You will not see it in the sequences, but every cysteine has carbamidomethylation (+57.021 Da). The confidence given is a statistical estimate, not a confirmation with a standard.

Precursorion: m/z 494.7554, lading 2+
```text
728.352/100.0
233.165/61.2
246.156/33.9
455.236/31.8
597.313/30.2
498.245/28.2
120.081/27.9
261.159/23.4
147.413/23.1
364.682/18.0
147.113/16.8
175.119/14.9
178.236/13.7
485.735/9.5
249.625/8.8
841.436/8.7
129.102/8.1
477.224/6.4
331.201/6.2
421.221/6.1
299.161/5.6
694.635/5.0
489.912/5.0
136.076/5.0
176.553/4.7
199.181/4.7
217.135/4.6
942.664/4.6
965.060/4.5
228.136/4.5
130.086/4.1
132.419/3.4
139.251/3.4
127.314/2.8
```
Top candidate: FIMVHDAR (confidence 0.99)
Elemental formula: C44H69N13O11S
Share of listed intensity explained: 68%
Bond coverage: 6 of 7
Measured neutral mass: 987.496 Da
Order taken from the database: H5-D6
Fragment annotation: 728.352: y6, 233.165: a2, 246.156: y2, 597.313: y5, 498.245: y4, 120.081: F immonium, 261.159: b2, 364.682: y6^2, 175.119: y1, 249.625: y4^2, 841.436: y7, 421.221: y7^2, 299.161: y5^2

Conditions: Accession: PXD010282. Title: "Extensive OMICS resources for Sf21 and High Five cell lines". Organisms in this study: Spodoptera frugiperda and Trichoplusia ni. Experimental condition: strain: High Five; material: cells; extract: tryptic peptides, high pH reversed-phase prefractionated; method: MaxQuant Andromeda peak list, HCD FTMS. The proteins were cleaved with trypsin. Multiply charged fragments may be listed at their singly charged m/z, since the data were charge-deconvoluted.